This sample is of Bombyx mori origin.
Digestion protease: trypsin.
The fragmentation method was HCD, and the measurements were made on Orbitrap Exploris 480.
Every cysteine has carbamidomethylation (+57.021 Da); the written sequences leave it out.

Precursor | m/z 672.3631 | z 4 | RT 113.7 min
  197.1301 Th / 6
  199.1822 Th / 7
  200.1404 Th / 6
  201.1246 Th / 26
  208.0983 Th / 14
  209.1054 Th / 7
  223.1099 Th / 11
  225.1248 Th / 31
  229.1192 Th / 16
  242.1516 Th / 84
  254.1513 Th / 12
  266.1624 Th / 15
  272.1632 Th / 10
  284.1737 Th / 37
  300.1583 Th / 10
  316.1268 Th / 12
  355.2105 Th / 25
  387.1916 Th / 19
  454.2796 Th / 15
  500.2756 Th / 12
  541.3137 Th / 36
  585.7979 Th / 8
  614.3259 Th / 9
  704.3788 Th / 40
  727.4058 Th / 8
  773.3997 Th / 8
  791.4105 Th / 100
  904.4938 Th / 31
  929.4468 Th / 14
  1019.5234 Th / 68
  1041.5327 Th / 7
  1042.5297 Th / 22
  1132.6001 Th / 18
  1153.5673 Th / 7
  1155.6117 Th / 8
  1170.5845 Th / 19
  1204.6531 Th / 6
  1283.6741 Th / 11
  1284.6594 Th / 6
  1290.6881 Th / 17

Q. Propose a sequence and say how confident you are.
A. LQWELNKEEILSAIDISYSVAHK
P(correct): 99%

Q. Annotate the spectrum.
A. LS internal at 201.1246, AH internal at 209.1054, b2-NH3 at 225.1248, ID internal at 229.1192, b2 at 242.1516, LSA-H2O internal at 254.1513, y2-H2O at 266.1624, LSA internal at 272.1632, y2 at 284.1737, AID internal at 300.1583, y3 at 355.2105, KEE internal at 387.1916, y4 at 454.2796, KEEI internal at 500.2756, y5 at 541.3137, b9^2 at 585.7979, y6 at 704.3788, y7-H2O at 773.3997, y7 at 791.4105, y8 at 904.4938, y9 at 1019.5234, b8 at 1041.5327, y10 at 1132.6001, b9-NH3 at 1153.5673, b9 at 1170.5845, b10 at 1283.6741, y12 at 1290.6881

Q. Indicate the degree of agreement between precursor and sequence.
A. Calculated m/z 672.3576 implies an error of +8.1 ppm.

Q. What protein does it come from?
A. carnitine O-palmitoyltransferase (101737109, A0A8R2AIX3), residues 515 to 537.

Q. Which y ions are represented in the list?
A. y2, y3, y4, y5, y6, y7, y8, y9, y10 and y12.